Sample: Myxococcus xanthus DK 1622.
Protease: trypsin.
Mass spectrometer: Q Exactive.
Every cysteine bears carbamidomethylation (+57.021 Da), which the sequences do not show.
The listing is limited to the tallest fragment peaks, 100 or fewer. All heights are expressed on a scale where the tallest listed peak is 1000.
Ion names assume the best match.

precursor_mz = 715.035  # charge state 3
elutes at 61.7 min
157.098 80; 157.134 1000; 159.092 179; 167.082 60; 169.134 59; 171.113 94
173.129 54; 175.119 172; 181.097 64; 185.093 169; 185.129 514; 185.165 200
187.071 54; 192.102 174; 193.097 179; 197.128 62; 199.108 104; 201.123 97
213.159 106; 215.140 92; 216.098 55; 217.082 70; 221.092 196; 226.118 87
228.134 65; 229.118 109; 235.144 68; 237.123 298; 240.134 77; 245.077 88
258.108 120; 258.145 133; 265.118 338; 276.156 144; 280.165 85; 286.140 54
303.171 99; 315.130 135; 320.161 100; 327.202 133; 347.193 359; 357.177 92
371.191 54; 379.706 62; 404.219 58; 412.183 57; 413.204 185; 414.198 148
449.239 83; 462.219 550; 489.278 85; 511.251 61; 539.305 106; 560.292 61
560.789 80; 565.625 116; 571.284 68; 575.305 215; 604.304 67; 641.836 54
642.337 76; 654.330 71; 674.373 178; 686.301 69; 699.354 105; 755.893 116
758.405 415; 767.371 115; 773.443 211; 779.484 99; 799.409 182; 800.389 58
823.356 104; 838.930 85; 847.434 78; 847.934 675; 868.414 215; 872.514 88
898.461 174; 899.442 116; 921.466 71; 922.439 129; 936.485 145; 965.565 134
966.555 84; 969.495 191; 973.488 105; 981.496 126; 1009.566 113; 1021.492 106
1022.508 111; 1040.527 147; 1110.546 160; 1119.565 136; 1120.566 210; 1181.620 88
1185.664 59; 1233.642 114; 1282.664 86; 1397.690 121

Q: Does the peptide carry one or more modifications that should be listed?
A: Yes, record deamidation on N17.

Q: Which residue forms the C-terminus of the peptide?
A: Lysine, symbol K.

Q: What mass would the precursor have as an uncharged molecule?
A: (m/z − 1.00728) × 3 = 2142.083 Da.

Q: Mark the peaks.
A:
a2 157.13
y16(2+) 847.93
y4 462.22
b2 185.13
y3 347.19
y5 575.31
y7 773.44
int PSID 413.20
y15(2+) 799.41
y6 674.37
y17(2+) 898.46
y2 276.16
y2-H2O 258.15
y13 1397.69
y14(2+) 755.89
y9 1009.57
y13(2+) 699.35
y8 872.51
y11 1181.62
y12 1282.66
y16-H2O(2+) 838.93
b4 449.24
y12(2+) M+1 642.34
y12(2+) 641.84
int TPS 286.14

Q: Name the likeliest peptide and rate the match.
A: AIYTPSIDTGDHVVVIN(deam)AEK (prob. 99%)

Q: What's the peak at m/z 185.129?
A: Assignment for m/z 185.129: b2, i.e. the first 2 residues (AI), charge 1+.

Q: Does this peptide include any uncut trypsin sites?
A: No.

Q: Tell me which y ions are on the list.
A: y2, y3, y4, y5, y6, y7, y8, y9, y11, y12, y13, y14, y15, y16 and y17.